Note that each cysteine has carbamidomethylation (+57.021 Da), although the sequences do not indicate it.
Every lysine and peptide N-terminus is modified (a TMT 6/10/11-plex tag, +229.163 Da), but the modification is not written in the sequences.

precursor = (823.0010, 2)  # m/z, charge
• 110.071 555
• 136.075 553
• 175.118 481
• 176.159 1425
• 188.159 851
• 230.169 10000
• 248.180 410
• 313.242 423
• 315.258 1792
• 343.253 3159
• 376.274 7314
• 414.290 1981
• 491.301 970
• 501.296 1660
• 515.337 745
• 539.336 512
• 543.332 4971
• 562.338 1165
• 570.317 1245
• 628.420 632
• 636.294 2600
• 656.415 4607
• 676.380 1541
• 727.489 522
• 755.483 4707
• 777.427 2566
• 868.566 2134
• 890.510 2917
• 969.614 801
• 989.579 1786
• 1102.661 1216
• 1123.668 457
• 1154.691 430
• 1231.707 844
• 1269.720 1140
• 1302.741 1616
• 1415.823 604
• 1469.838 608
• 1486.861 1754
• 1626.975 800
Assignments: 376.274 (y(1)), 491.301 (y(2)), 562.338 (y(3)), 676.380 (y(4)), 777.427 (y(5)), 890.510 (y(6)), 989.579 (y(7)), 1102.661 (y(8)), 1231.707 (y(9)), 1302.741 (y(10)), 343.253 (b(1)), 414.290 (b(2)), 543.332 (b(3)), 656.415 (b(4)), 755.483 (b(5)), 868.566 (b(6)), 969.614 (b(7)), 1154.691 (b(9)), 1269.720 (b(10)), 315.258 (a(1)), 515.337 (a(3)), 628.420 (a(4)), 727.489 (a(5)), 230.169 (whole tag)
Candidate: LAELVLTNADK - secure
PTMs: only the fixed ones; Formula: C68[13C]8H131N15[15N]2O22; Monoisotopic mass: 1643.9864 Da; Mass error: +0.7 ppm; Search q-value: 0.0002

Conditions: The sample is from Nematostella vectensis. Conditions of this sample: material: decellularized mesoglea (extracellular matrix). Cleavage enzyme: trypsin. Acquisition instrument: Q Exactive.